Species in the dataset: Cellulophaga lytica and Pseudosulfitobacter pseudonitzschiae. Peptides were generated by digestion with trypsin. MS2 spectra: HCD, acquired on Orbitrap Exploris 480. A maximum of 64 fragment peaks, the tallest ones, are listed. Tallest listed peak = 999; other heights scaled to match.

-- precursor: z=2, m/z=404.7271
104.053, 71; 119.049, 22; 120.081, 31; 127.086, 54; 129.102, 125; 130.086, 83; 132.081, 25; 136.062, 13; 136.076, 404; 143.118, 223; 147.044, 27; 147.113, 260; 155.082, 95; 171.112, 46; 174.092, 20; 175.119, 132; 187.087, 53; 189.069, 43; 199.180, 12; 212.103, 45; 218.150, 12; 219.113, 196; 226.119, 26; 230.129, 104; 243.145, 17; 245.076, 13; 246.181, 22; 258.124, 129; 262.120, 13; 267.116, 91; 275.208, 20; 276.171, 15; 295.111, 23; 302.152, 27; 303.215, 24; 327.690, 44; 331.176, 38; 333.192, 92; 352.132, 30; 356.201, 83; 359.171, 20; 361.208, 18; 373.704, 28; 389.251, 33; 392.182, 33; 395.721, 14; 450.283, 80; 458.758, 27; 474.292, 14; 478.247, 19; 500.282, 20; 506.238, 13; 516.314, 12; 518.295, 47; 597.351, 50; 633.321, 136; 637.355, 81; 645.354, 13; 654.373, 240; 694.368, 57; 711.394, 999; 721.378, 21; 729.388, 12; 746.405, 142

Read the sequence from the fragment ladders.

Charge 2+ and m/z 404.7271 put the neutral mass of the precursor at 807.440 Da.

y fragments, read from the C-terminus, starting with one water and one proton (19.018):
y1 175.119: +156.101 = R
y2 303.215: +128.096 = K
y3 450.283: +147.068 = F
y4 597.351: +147.068 = F
y5 654.373: +57.022 = G
y6 711.394: +57.021 = G
Step from the last y ion to MH+: 97.05 = P

b fragments, read from the N-terminus, starting with one proton (1.007):
b2 155.082: +154.075 = possibly G + P
b3 212.103: +57.021 = G
b4 359.171: +147.068 = F
b5 506.238: +147.067 = F
From the last b ion to the whole peptide (MH+ - H2O): 284.20 = possibly K + R

The peptide that matches is PGGFFKR, with a calculated mass of 807.439 Da.

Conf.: 99%
Peak annotations:
| m/z | ion |
|---|---|
| 711.394 | y6 |
| 654.373 | y5 |
| 175.119 | y1 |
| 155.082 | b2 |
| 356.201 | y6^2 |
| 450.283 | y3 |
| 694.368 | y6-NH3 |
| 127.086 | a2 |
| 597.351 | y4 |
| 212.103 | b3 |
| 327.690 | y5^2 |
| 331.176 | a4 |
| 120.081 | imm F |
| 303.215 | y2 |
| 359.171 | b4 |
| 478.247 | a5 |
| 276.171 | FK internal |
| 395.721 | prec-H2O^2 |
| 262.120 | GGF internal |
| 506.238 | b5 |